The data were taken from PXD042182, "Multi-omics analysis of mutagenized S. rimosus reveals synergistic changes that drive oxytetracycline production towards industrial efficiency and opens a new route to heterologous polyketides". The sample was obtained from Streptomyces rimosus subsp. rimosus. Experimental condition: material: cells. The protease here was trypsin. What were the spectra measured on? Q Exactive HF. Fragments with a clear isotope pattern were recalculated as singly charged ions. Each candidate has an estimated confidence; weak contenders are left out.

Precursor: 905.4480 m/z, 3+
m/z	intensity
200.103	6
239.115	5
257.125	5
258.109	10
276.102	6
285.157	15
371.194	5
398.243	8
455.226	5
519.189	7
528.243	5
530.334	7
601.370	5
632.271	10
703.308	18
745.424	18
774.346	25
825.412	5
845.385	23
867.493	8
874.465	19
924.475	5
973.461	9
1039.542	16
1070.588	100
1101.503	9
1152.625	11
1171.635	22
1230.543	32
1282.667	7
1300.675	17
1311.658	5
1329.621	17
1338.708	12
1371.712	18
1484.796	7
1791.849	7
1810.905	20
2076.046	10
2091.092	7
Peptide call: M[Oxidation]QQDLAAAQQELAETPVEGSAGGGLVK
Confidence: 0.99
PTMs: oxidation on M1; Chemical formula: C113H188N32O43S; Monoisotopic mass: 2713.3229 Da; Matched intensity: 72%; Backbone bonds with an ion: 16 of 26; Source protein: Nucleoid-associated protein SRIMR7_18125 (SRIMR7_18125, A0ABY3Z3F3); Protein positions: 19-45; Measured neutral mass: 2713.322 Da; Residues the ladder does not order: M1-Q2, Q3-D4, P16-V17, G19-S20, G22-K27
Fragment ions:
200.103	6	internal AQ
239.115	5	unassigned
257.125	5	internal QQ
258.109	10	internal QE
276.102	6	b2
285.157	15	internal GGGL
371.194	5	internal QEL
398.243	8	unassigned
455.226	5	unassigned
519.189	7	b4
528.243	5	unassigned
530.334	7	y6
601.370	5	y7
632.271	10	b5
703.308	18	b6
745.424	18	y9
774.346	25	b7
825.412	5	unassigned
845.385	23	b8
867.493	8	unassigned
874.465	19	y10
924.475	5	unassigned
973.461	9	unassigned
1039.542	16	unassigned
1070.588	100	y12
1101.503	9	b10
1152.625	11	unassigned
1171.635	22	y13
1230.543	32	b11
1282.667	7	y14-H2O
1300.675	17	y14
1311.658	5	unassigned
1329.621	17	unassigned
1338.708	12	unassigned
1371.712	18	y15
1484.796	7	y16
1791.849	7	unassigned
1810.905	20	unassigned
2076.046	10	unassigned
2091.092	7	unassigned